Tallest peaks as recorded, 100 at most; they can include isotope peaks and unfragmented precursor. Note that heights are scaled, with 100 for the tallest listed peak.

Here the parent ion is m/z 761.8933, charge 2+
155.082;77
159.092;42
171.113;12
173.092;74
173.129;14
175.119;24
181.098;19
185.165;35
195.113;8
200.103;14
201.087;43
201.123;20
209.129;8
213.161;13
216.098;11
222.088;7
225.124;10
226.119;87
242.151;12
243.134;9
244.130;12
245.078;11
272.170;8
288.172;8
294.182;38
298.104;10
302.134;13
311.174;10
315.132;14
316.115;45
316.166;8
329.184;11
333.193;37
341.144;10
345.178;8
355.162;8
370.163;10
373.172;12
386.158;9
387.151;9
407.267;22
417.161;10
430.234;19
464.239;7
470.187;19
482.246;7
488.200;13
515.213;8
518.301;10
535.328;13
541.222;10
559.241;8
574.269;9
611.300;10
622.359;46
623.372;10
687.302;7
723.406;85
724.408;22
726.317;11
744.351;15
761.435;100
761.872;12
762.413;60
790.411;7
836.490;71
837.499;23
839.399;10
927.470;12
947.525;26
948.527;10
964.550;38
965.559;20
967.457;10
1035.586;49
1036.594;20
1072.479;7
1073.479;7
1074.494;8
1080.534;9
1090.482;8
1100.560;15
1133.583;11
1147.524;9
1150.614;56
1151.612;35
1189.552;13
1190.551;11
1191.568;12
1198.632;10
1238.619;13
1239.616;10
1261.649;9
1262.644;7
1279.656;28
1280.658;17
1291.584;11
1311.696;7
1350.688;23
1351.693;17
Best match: ATAEDAQLTSQLFK
P(correct): 99%
Error: +3.0 ppm
Explained intensity: 63%
Cleavages seen: 11 of 13
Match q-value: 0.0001
Precursor neutral mass: 1521.772 Da
Order not shown by the fragments: A1-T2, F13-K14
Fragment ions: 155.082 b2-H2O, 173.092 b2, 200.103 internal AQ, 201.087 internal AE, 216.098 internal SQ, 226.119 b3-H2O, 242.151 internal QL, 244.130 b3, 245.078 internal ED, 294.182 y2, 298.104 internal AED-H2O, 302.134 internal TAE, 311.174 internal SQL-H2O, 315.132 internal DAQ, 316.115 internal AED, 329.184 internal SQL, 345.178 a4, 355.162 b4-H2O, 373.172 b4, 387.151 internal AEDA, 407.267 y3, 417.161 internal TAED, 430.234 internal QLTS, 470.187 b5-H2O, 488.200 b5, 518.301 y9²⁺, 535.328 y4, 541.222 b6-H2O, 559.241 b6, 622.359 y5, 687.302 b7, 723.406 y6, 724.408 y6 13C, 836.490 y7, 837.499 y7 13C, 947.525 y8-NH3, 948.527 y8-NH3 13C, 964.550 y8, 965.559 y8 13C, 1035.586 y9, 1036.594 y9 13C, 1133.583 y10-NH3, 1150.614 y10, 1151.612 y10 13C, 1261.649 y11-H2O, 1262.644 y11-H2O 13C, 1279.656 y11, 1280.658 y11 13C, 1350.688 y12, 1351.693 y12 13C

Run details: Sample: Bombyx mori. Conditions of this sample: material: whole animal; time: egg, freshly laid (white); stage: egg. Digested with trypsin. Mass spectrometer Orbitrap Exploris 480, fragmentation HCD.